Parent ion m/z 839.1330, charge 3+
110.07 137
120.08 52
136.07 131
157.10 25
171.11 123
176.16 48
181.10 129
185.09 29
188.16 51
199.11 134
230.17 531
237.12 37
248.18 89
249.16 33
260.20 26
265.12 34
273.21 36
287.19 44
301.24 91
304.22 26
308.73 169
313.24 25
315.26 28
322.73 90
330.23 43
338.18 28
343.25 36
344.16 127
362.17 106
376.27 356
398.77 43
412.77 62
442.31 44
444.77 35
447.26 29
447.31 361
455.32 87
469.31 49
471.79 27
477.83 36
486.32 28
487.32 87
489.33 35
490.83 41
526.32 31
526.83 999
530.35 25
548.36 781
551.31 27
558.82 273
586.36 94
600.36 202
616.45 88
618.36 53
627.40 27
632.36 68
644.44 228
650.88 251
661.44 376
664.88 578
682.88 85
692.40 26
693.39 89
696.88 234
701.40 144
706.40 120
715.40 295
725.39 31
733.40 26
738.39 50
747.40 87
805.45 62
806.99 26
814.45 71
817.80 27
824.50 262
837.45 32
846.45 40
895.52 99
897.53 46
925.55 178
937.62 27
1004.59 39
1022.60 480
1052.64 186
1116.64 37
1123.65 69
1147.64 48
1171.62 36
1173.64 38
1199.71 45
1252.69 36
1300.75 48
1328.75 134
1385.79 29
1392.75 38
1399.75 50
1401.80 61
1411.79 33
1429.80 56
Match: (tmt)-GK(tmt)PM(ox)LDFETPTYITAK(tmt)
Confidence: 0.99
Mods: a TMT 6/10/11-plex tag on the N-terminus, a TMT 6/10/11-plex tag on K2, oxidation on M4 and a TMT 6/10/11-plex tag on K16
Theoretical neutral mass: 2514.4012 Da
Precursor mass error: -9.6 ppm
Bond coverage: 13 of 15
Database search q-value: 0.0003
Peaks accounted for: y1 +K(tmt) 376.27, y2 +A 447.31, y3 +T 548.36, y4 +I 661.44, y5 +Y 824.50, y6 +T 925.55, y7 +P 1022.60, y8 +T 1123.65, y9 +E 1252.69, y10 +F 1399.75, b1 +(tmt)-G 287.19, b2 +K(tmt) 644.44, b2^2+ 322.73, b4^2+ +PM(ox) 444.77, b6 +LD 1116.64, b6^2+ 558.82, b7^2+ +F 632.36, b8 +E 1392.75, b8^2+ 696.88, b9^2+ +T 747.40, b11^2+ +PT 846.45, y3-18 530.35, y7-18 1004.59, b5-64 937.62, b6-64 1052.64, b7-64 1199.71, b8-64 1328.75, b9-64 1429.80, b9-18^2+ 738.39, b11-18^2+ 837.45, a2 616.45, precursor-64^3+ 817.80, internal TP-28 171.11, internal TP-18 181.10, internal TP 199.11, internal TY-28 237.12, internal TY 265.12, internal PTY-18 344.16, internal PTY 362.17, internal K(tmt)P 455.32, F immonium 120.08, Y immonium 136.07, intact tag 230.17

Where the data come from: Digest: trypsin. For these spectra the fragmentation method was HCD.